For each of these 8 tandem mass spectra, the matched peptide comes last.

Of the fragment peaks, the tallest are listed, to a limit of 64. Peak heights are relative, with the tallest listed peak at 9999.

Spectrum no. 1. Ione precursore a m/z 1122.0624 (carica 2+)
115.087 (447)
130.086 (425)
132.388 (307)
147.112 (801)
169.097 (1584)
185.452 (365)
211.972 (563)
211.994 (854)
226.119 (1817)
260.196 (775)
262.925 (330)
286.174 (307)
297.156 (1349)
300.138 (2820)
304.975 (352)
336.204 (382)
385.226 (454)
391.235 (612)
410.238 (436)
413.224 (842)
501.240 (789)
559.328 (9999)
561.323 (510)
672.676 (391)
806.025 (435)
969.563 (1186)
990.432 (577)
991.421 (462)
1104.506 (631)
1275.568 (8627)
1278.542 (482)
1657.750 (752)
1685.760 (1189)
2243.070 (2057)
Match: RTAGDC[+71.0371]LSDIGDPQAIPAMIK
Probability correct: 0.90
Fragment matches:
115.087 (447) unknown
130.086 (425) y1-NH3
132.388 (307) unknown
147.112 (801) y1
169.097 (1584) internal PA
185.452 (365) unknown
211.972 (563) unknown
211.994 (854) unknown
226.119 (1817) internal PQ
260.196 (775) y2
262.925 (330) unknown
286.174 (307) unknown
297.156 (1349) internal PQA
300.138 (2820) internal PAM
304.975 (352) unknown
336.204 (382) unknown
385.226 (454) unknown
391.235 (612) y3
410.238 (436) internal PQAI
413.224 (842) internal IPAM
501.240 (789) b5
559.328 (9999) y5
561.323 (510) unknown
672.676 (391) unknown
806.025 (435) unknown
969.563 (1186) unknown
990.432 (577) b9
991.421 (462) unknown
1104.506 (631) unknown
1275.568 (8627) b12
1278.542 (482) unknown
1657.750 (752) unknown
1685.760 (1189) unknown
2243.070 (2057) unknown

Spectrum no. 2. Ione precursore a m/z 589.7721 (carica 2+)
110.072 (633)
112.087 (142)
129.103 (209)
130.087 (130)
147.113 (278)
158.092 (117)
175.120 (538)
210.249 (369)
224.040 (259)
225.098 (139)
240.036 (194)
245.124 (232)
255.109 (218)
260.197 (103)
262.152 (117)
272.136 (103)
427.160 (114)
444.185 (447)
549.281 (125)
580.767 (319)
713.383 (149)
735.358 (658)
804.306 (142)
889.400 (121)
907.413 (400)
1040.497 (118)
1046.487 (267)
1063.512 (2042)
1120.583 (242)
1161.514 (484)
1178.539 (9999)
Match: DRGDWC[+71.0371]ISR
Probability correct: 0.90
Fragment matches:
110.072 (633) unknown
112.087 (142) immonium R-NH3
129.103 (209) unknown
130.087 (130) unknown
147.113 (278) unknown
158.092 (117) y1-NH3
175.120 (538) y1
210.249 (369) unknown
224.040 (259) unknown
225.098 (139) unknown
240.036 (194) unknown
245.124 (232) y2-NH3
255.109 (218) b2-NH3
260.197 (103) unknown
262.152 (117) y2
272.136 (103) b2
427.160 (114) b4-NH3
444.185 (447) b4
549.281 (125) y4
580.767 (319) precursor-H2O++
713.383 (149) unknown
735.358 (658) y5
804.306 (142) b6
889.400 (121) y7-H2O
907.413 (400) y7
1040.497 (118) unknown
1046.487 (267) y8-NH3
1063.512 (2042) y8
1120.583 (242) unknown
1161.514 (484) unknown
1178.539 (9999) precursor

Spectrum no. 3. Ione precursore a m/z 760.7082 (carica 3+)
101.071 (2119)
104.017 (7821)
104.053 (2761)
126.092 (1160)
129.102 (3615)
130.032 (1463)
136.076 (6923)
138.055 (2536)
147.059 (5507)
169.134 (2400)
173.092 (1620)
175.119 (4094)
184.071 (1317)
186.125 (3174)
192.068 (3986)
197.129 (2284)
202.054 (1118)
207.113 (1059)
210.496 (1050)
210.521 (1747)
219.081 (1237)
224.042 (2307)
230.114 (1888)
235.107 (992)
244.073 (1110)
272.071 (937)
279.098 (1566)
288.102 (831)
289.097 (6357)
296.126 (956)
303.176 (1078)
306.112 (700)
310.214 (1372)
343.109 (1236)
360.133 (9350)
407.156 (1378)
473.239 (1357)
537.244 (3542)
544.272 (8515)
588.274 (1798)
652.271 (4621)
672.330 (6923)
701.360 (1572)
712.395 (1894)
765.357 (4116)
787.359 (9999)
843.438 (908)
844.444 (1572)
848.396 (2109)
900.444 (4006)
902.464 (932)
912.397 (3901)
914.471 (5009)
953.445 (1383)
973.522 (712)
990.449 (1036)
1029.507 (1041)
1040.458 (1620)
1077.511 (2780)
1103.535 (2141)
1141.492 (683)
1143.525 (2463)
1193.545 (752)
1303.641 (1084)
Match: C[+71.0371]NALGKPVITATQM[+15.9949]LDSM[+15.9949]QR
Probability correct: 0.90
Fragment matches:
101.071 (2119) immonium Q
104.017 (7821) unknown
104.053 (2761) immonium M
126.092 (1160) unknown
129.102 (3615) unknown
130.032 (1463) unknown
136.076 (6923) unknown
138.055 (2536) unknown
147.059 (5507) a1
169.134 (2400) unknown
173.092 (1620) unknown
175.119 (4094) y1
184.071 (1317) unknown
186.125 (3174) unknown
192.068 (3986) unknown
197.129 (2284) unknown
202.054 (1118) unknown
207.113 (1059) unknown
210.496 (1050) unknown
210.521 (1747) unknown
219.081 (1237) unknown
224.042 (2307) unknown
230.114 (1888) unknown
235.107 (992) unknown
244.073 (1110) unknown
272.071 (937) b2-NH3
279.098 (1566) unknown
288.102 (831) unknown
289.097 (6357) b2
296.126 (956) unknown
303.176 (1078) y2
306.112 (700) unknown
310.214 (1372) internal PVI
343.109 (1236) b3-NH3
360.133 (9350) b3
407.156 (1378) unknown
473.239 (1357) unknown
537.244 (3542) y4
544.272 (8515) unknown
588.274 (1798) y5-CH4SO
652.271 (4621) y5
672.330 (6923) unknown
701.360 (1572) y6-CH4SO
712.395 (1894) unknown
765.357 (4116) y6
787.359 (9999) unknown
843.438 (908) unknown
844.444 (1572) unknown
848.396 (2109) y7-CH4SO
900.444 (4006) unknown
902.464 (932) unknown
912.397 (3901) y7
914.471 (5009) unknown
953.445 (1383) unknown
973.522 (712) unknown
990.449 (1036) unknown
1029.507 (1041) unknown
1040.458 (1620) y8
1077.511 (2780) unknown
1103.535 (2141) unknown
1141.492 (683) y9
1143.525 (2463) unknown
1193.545 (752) unknown
1303.641 (1084) unknown

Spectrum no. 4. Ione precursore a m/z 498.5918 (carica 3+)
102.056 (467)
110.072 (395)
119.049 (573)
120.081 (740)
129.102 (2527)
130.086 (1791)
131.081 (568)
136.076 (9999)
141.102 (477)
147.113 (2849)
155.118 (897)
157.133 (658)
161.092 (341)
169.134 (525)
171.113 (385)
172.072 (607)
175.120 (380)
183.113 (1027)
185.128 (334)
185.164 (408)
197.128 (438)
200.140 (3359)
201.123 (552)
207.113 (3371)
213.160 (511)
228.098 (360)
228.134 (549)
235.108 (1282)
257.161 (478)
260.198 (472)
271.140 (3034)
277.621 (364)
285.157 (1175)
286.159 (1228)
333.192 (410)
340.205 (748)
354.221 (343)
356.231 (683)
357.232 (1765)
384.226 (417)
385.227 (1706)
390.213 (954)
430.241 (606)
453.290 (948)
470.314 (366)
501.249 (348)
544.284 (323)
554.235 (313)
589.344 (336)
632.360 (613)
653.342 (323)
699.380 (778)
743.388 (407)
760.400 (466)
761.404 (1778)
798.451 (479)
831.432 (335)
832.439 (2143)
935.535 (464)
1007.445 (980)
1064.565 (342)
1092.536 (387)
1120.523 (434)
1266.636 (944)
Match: NLSDEGDRLAYIK
Probability correct: 0.90
Monoisotopic mass: 1492.7522 Da
Fragment matches:
102.056 (467) immonium E
110.072 (395) unknown
119.049 (573) unknown
120.081 (740) unknown
129.102 (2527) y1-H2O
130.086 (1791) y1-NH3
131.081 (568) unknown
136.076 (9999) immonium Y
141.102 (477) unknown
147.113 (2849) y1
155.118 (897) unknown
157.133 (658) unknown
161.092 (341) unknown
169.134 (525) unknown
171.113 (385) unknown
172.072 (607) unknown
175.120 (380) unknown
183.113 (1027) unknown
185.128 (334) unknown
185.164 (408) unknown
197.128 (438) unknown
200.140 (3359) a2
201.123 (552) unknown
207.113 (3371) unknown
213.160 (511) unknown
228.098 (360) unknown
228.134 (549) b2
235.108 (1282) unknown
257.161 (478) unknown
260.198 (472) y2
271.140 (3034) unknown
277.621 (364) unknown
285.157 (1175) unknown
286.159 (1228) unknown
333.192 (410) unknown
340.205 (748) unknown
354.221 (343) unknown
356.231 (683) unknown
357.232 (1765) unknown
384.226 (417) unknown
385.227 (1706) unknown
390.213 (954) unknown
430.241 (606) unknown
453.290 (948) unknown
470.314 (366) unknown
501.249 (348) unknown
544.284 (323) unknown
554.235 (313) unknown
589.344 (336) unknown
632.360 (613) unknown
653.342 (323) unknown
699.380 (778) unknown
743.388 (407) unknown
760.400 (466) unknown
761.404 (1778) unknown
798.451 (479) unknown
831.432 (335) unknown
832.439 (2143) unknown
935.535 (464) y8
1007.445 (980) unknown
1064.565 (342) y9
1092.536 (387) unknown
1120.523 (434) unknown
1266.636 (944) y11

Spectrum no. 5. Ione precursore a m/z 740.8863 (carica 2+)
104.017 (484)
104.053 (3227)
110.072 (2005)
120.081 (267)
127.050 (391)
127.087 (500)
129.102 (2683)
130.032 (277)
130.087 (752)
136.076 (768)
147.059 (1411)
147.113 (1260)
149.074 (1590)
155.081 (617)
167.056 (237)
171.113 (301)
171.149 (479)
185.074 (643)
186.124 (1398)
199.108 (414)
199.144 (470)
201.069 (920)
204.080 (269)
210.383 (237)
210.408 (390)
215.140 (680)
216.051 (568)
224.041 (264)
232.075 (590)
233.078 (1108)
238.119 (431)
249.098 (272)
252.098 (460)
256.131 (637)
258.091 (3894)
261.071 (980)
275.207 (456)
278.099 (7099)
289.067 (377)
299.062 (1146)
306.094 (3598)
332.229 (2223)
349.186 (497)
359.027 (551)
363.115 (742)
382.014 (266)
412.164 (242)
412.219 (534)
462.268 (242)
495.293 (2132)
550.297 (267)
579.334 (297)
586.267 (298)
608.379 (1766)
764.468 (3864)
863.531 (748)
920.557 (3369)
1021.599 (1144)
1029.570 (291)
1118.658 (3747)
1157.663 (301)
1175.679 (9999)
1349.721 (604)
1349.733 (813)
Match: MC[+71.0371]GPTGVGVLYGKK
Probability correct: 0.90
Fragment matches:
104.017 (484) unknown
104.053 (3227) immonium M
110.072 (2005) unknown
120.081 (267) unknown
127.050 (391) unknown
127.087 (500) internal GP-CO
129.102 (2683) y1-H2O
130.032 (277) unknown
130.087 (752) y1-NH3
136.076 (768) immonium Y
147.059 (1411) unknown
147.113 (1260) y1
149.074 (1590) unknown
155.081 (617) internal GP
167.056 (237) unknown
171.113 (301) internal PT-CO
171.149 (479) unknown
185.074 (643) unknown
186.124 (1398) internal GK
199.108 (414) internal PT
199.144 (470) unknown
201.069 (920) unknown
204.080 (269) internal C[+71.0371]G-CO
210.383 (237) unknown
210.408 (390) unknown
215.140 (680) unknown
216.051 (568) unknown
224.041 (264) unknown
232.075 (590) internal C[+71.0371]G
233.078 (1108) unknown
238.119 (431) internal GPT-H2O
249.098 (272) unknown
252.098 (460) unknown
256.131 (637) internal GPT
258.091 (3894) unknown
261.071 (980) unknown
275.207 (456) y2
278.099 (7099) a2
289.067 (377) unknown
299.062 (1146) unknown
306.094 (3598) b2
332.229 (2223) y3
349.186 (497) internal YGK
359.027 (551) unknown
363.115 (742) b3
382.014 (266) unknown
412.164 (242) unknown
412.219 (534) internal PTGVG
462.268 (242) internal LYGK
495.293 (2132) y4
550.297 (267) unknown
579.334 (297) y12-H2O++
586.267 (298) unknown
608.379 (1766) y5
764.468 (3864) y7
863.531 (748) y8
920.557 (3369) y9
1021.599 (1144) y10
1029.570 (291) unknown
1118.658 (3747) y11
1157.663 (301) y12-H2O
1175.679 (9999) y12
1349.721 (604) y13
1349.733 (813) unknown

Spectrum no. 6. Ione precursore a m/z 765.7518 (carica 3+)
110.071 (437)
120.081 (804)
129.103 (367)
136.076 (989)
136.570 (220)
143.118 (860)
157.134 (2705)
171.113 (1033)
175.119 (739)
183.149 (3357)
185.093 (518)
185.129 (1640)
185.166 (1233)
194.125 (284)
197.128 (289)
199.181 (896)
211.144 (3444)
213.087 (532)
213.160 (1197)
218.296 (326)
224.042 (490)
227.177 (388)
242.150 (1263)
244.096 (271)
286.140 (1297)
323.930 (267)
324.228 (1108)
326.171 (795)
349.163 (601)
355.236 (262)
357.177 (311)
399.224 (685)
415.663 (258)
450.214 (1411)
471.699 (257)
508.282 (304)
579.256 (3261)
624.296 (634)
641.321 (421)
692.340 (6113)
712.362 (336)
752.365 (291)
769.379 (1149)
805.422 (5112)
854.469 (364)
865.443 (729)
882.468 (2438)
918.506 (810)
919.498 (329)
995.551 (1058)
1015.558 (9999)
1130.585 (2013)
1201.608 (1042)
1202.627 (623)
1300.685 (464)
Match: ALGDANVAGIIVADPLIIETC[+71.0371]R
Probability correct: 0.90
Fragment matches:
110.071 (437) unknown
120.081 (804) unknown
129.103 (367) unknown
136.076 (989) unknown
136.570 (220) unknown
143.118 (860) internal LG-CO
157.134 (2705) a2
171.113 (1033) internal LG
175.119 (739) y1
183.149 (3357) internal PL-CO
185.093 (518) internal DP-CO
185.129 (1640) b2
185.166 (1233) internal IV-CO
194.125 (284) unknown
197.128 (289) unknown
199.181 (896) internal II-CO
211.144 (3444) internal PL
213.087 (532) internal DP
213.160 (1197) internal IV
218.296 (326) unknown
224.042 (490) unknown
227.177 (388) internal II
242.150 (1263) b3
244.096 (271) unknown
286.140 (1297) internal LGD
323.930 (267) unknown
324.228 (1108) internal PLI
326.171 (795) internal DPL
349.163 (601) y2
355.236 (262) internal AGII
357.177 (311) b4
399.224 (685) internal IVAD
415.663 (258) unknown
450.214 (1411) y3
471.699 (257) unknown
508.282 (304) y8++
579.256 (3261) y4
624.296 (634) b7-NH3
641.321 (421) b7
692.340 (6113) y5
712.362 (336) b8
752.365 (291) b9-NH3
769.379 (1149) b9
805.422 (5112) y6
854.469 (364) a10
865.443 (729) b10-NH3
882.468 (2438) b10
918.506 (810) y7
919.498 (329) unknown
995.551 (1058) b11
1015.558 (9999) y8
1130.585 (2013) y9
1201.608 (1042) y10
1202.627 (623) unknown
1300.685 (464) y11

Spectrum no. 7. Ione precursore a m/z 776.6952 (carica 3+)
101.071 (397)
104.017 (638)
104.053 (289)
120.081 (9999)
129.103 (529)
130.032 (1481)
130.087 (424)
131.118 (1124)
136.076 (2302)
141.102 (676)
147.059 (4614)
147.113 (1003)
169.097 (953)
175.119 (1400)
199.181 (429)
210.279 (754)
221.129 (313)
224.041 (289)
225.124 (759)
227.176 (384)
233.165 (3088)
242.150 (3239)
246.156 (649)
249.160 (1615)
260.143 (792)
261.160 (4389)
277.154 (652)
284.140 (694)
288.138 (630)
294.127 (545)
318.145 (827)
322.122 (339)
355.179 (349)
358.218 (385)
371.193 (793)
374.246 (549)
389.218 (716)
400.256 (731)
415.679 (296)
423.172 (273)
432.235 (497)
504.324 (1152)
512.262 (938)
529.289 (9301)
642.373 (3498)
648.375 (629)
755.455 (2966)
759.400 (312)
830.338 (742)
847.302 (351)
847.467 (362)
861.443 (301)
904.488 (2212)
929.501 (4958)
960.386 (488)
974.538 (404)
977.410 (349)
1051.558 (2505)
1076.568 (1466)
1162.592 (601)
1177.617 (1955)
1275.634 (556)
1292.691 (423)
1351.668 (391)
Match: IQEGC[+71.0371]NNFC[+71.0371]TFC[+71.0371]IIPWAR
Probability correct: 0.90
Fragment matches:
101.071 (397) immonium Q
104.017 (638) unknown
104.053 (289) unknown
120.081 (9999) immonium F
129.103 (529) unknown
130.032 (1481) unknown
130.087 (424) unknown
131.118 (1124) unknown
136.076 (2302) unknown
141.102 (676) unknown
147.059 (4614) unknown
147.113 (1003) unknown
169.097 (953) unknown
175.119 (1400) y1
199.181 (429) internal II-CO
210.279 (754) unknown
221.129 (313) unknown
224.041 (289) unknown
225.124 (759) b2-NH3
227.176 (384) internal II
233.165 (3088) unknown
242.150 (3239) b2
246.156 (649) y2
249.160 (1615) unknown
260.143 (792) internal C[+71.0371]I-CO
261.160 (4389) unknown
277.154 (652) unknown
284.140 (694) internal PW
288.138 (630) internal C[+71.0371]I
294.127 (545) internal FC[+71.0371]-CO
318.145 (827) unknown
322.122 (339) internal FC[+71.0371]
355.179 (349) internal PWA
358.218 (385) unknown
371.193 (793) b3
374.246 (549) unknown
389.218 (716) unknown
400.256 (731) unknown
415.679 (296) unknown
423.172 (273) internal FC[+71.0371]T
432.235 (497) y3
504.324 (1152) unknown
512.262 (938) y4-NH3
529.289 (9301) y4
642.373 (3498) y5
648.375 (629) unknown
755.455 (2966) y6
759.400 (312) unknown
830.338 (742) b7
847.302 (351) unknown
847.467 (362) unknown
861.443 (301) unknown
904.488 (2212) unknown
929.501 (4958) y7
960.386 (488) b8-NH3
974.538 (404) unknown
977.410 (349) b8
1051.558 (2505) unknown
1076.568 (1466) y8
1162.592 (601) unknown
1177.617 (1955) y9
1275.634 (556) unknown
1292.691 (423) unknown
1351.668 (391) y10

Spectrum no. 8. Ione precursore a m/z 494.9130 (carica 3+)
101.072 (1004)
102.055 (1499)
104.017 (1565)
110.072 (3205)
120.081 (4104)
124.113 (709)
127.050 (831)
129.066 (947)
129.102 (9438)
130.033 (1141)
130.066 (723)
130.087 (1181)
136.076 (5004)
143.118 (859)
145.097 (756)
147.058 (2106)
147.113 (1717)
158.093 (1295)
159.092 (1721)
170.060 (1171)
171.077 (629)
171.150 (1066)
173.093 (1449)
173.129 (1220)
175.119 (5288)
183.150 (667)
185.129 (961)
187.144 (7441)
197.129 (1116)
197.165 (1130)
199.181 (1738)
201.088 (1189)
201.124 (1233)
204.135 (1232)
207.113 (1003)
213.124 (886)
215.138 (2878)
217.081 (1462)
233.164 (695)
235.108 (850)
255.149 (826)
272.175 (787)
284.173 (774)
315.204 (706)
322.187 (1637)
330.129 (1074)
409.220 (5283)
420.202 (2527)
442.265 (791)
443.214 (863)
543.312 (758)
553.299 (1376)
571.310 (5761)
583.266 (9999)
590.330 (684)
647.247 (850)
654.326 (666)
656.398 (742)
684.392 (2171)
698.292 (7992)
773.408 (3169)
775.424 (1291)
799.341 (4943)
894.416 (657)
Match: KLAEELTDC[+71.0371]SFR
Probability correct: 0.90
Fragment matches:
101.072 (1004) unknown
102.055 (1499) immonium E
104.017 (1565) unknown
110.072 (3205) unknown
120.081 (4104) immonium F
124.113 (709) unknown
127.050 (831) unknown
129.066 (947) unknown
129.102 (9438) unknown
130.033 (1141) unknown
130.066 (723) unknown
130.087 (1181) unknown
136.076 (5004) unknown
143.118 (859) unknown
145.097 (756) unknown
147.058 (2106) unknown
147.113 (1717) unknown
158.093 (1295) y1-NH3
159.092 (1721) unknown
170.060 (1171) unknown
171.077 (629) unknown
171.150 (1066) unknown
173.093 (1449) unknown
173.129 (1220) unknown
175.119 (5288) y1
183.150 (667) unknown
185.129 (961) unknown
187.144 (7441) unknown
197.129 (1116) unknown
197.165 (1130) unknown
199.181 (1738) unknown
201.088 (1189) unknown
201.124 (1233) unknown
204.135 (1232) unknown
207.113 (1003) unknown
213.124 (886) b4-NH3++
215.138 (2878) unknown
217.081 (1462) unknown
233.164 (695) unknown
235.108 (850) unknown
255.149 (826) unknown
272.175 (787) unknown
284.173 (774) unknown
315.204 (706) unknown
322.187 (1637) y2
330.129 (1074) internal AEE
409.220 (5283) y3
420.202 (2527) unknown
442.265 (791) b4
443.214 (863) internal LAEE
543.312 (758) a5
553.299 (1376) b5-H2O
571.310 (5761) b5
583.266 (9999) y4
590.330 (684) unknown
647.247 (850) unknown
654.326 (666) unknown
656.398 (742) a6
684.392 (2171) b6
698.292 (7992) y5
773.408 (3169) unknown
775.424 (1291) unknown
799.341 (4943) y6
894.416 (657) y7-H2O

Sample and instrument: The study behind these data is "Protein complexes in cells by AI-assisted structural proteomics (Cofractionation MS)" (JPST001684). Origin (species): Bacillus subtilis subsp. subtilis str. 168. Digestion protease: trypsin. The instrument in this experiment was Q Exactive.